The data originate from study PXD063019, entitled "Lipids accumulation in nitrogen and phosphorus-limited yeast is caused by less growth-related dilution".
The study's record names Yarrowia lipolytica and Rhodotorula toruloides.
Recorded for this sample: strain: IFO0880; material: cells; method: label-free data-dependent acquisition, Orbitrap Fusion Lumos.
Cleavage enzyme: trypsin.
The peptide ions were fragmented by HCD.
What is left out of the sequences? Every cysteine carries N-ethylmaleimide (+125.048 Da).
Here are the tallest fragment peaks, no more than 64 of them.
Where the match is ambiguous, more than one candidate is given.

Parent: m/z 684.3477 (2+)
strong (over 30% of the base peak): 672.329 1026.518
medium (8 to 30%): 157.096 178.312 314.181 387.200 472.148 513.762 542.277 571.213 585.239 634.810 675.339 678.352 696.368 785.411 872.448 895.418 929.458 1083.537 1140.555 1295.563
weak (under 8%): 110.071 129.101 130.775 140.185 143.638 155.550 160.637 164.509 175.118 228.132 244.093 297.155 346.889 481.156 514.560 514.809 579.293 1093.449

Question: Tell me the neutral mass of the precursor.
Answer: The calculation (m/z − 1.00728) × 2 returns 1366.681 Da.

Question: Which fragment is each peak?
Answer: 129.101 = a2, 157.096 = b2, 175.118 = y1, 228.132 = b3, 387.200 = y3, 513.762 = y10^2, 542.277 = y11^2, 634.810 = y14^2, 672.329 = y6, 675.339 = precursor-H2O^2, 678.352 = b9-H2O, 696.368 = b9, 785.411 = y7, 872.448 = y8, 929.458 = y9, 1026.518 = y10, 1083.537 = y11, 1140.555 = y12

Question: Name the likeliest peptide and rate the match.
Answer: VGAGGPGSLPTSPDR
ID confidence: high
Competing matches: none close

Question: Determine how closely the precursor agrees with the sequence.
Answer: Using the theoretical m/z of 684.3493, one obtains an error of -2.4 ppm.

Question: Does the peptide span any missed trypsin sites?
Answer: No.